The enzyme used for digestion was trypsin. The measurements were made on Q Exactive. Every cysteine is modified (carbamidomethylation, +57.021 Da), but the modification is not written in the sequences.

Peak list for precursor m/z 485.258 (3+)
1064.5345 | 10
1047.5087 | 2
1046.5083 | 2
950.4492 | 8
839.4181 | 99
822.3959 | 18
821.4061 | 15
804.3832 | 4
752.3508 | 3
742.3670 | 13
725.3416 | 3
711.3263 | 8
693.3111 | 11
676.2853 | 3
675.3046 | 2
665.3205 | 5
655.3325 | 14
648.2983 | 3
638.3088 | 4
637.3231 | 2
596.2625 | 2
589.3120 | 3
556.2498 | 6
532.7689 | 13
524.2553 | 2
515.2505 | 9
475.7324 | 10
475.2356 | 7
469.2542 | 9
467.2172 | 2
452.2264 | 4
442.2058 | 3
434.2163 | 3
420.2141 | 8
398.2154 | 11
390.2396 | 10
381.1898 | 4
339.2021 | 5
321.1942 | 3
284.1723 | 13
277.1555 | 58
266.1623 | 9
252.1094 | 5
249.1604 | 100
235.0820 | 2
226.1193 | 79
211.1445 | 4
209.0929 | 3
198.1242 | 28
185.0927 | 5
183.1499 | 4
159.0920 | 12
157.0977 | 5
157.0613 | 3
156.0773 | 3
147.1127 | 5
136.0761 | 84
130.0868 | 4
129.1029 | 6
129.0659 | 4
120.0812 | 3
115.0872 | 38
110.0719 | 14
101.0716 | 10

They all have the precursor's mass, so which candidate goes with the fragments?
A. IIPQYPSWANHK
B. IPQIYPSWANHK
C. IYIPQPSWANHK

The answer is C. The b and y ions that match come to 8 for A, 10 for B and 13 for C.

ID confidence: very strong
Assigned peaks: 101.0716 immonium Q; 110.0719 immonium H; 129.1029 y1-H2O; 130.0868 y1-NH3; 136.0761 immonium Y; 147.1127 y1; 157.0977 int. PS-CO; 159.0920 immonium W; 183.1499 int. IP-CO; 185.0927 int. PS; 198.1242 int. PQ-CO; 211.1445 int. IP; 226.1193 int. PQ; 249.1604 a2; 252.1094 int. NH; 266.1623 y2-H2O; 277.1555 b2; 284.1723 y2; 339.2021 int. IPQ; 381.1898 y3-NH3; 390.2396 b3; 398.2154 y3; 420.2141 y7²⁺; 452.2264 y4-NH3; 469.2542 y4; 475.2356 y8-H2O²⁺; 475.7324 y8-NH3²⁺; 524.2553 y9-NH3²⁺; 532.7689 y9²⁺; 556.2498 int. PSWAN; 589.3120 y10²⁺; 638.3088 y5-NH3; 655.3325 y5; 693.3111 int. PSWANH; 725.3416 y6-NH3; 742.3670 y6; 821.4061 y7-H2O; 822.3959 y7-NH3; 839.4181 y7; 950.4492 y8-NH3; 1047.5087 y9-NH3; 1064.5345 y9